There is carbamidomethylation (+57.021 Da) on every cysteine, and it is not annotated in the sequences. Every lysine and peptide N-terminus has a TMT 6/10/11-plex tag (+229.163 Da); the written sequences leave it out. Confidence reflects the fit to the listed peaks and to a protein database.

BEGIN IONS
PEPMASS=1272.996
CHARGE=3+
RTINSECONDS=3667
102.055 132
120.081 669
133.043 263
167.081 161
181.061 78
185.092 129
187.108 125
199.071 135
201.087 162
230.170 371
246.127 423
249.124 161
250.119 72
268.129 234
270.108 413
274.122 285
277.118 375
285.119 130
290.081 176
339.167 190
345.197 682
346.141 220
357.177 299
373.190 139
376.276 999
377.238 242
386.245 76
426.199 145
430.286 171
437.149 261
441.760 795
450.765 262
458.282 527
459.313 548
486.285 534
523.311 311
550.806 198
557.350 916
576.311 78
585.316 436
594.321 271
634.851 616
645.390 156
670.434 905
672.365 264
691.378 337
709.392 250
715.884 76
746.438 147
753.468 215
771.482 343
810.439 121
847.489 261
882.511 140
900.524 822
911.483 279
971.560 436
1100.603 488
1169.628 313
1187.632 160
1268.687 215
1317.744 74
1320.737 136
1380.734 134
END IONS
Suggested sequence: DIVLTEAESVGSSAIFECLVSPSTAITTWM[Oxidation]K
Estimated confidence: very strong
Modified residues: oxidation on M30 | Chemical formula: C163[13C]8H276N36[15N]2O55S2 | Backbone bonds with an ion: 15 of 30 | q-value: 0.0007 | Measured neutral mass: 3815.966 Da | Order not fixed by the main ion series: V10-S21, P22-I26
Ion assignments:
376.28  y1+
523.31  y2+
709.39  y3+
810.44  y4+
911.48  y5+
1380.73  y10+
345.20  b1+
458.28  b2+
557.35  b3+
670.43  b4+
771.48  b5+
900.52  b6+
971.56  b7+
1100.60  b8+
1187.63  b9+
459.31  y2-CH4SO+
645.39  y3-CH4SO+
691.38  y3-H2O+
746.44  y4-CH4SO+
847.49  y5-CH4SO+
753.47  b5-H2O+
882.51  b6-H2O+
1169.63  b9-H2O+
1268.69  b10-H2O+
430.29  a2+
167.08  int. SP-H2O
185.09  int. SP
187.11  int. SV
201.09  int. EA
246.13  int. CL-CO
249.12  int. FE-CO
274.12  int. CL
277.12  int. FE
290.08  int. EC
357.18  int. PSTA
373.19  int. CLV
437.15  int. FEC
102.06  imm(E)
120.08  imm(F)
133.04  imm(C(cam))
230.17  tag ion

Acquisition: Organism: Mus musculus. The sample: strain: C57BL/6 background; material: tibialis anterior muscle; health: mixed: healthy and Duchenne muscular dystrophy models; time: 80 weeks of age; multiplexed genotypes: wild type, mdx, mdx52 (3 mice each); fraction: IEF fraction 17. The protein sample was treated with trypsin for digestion. Setup: Q Exactive, HCD.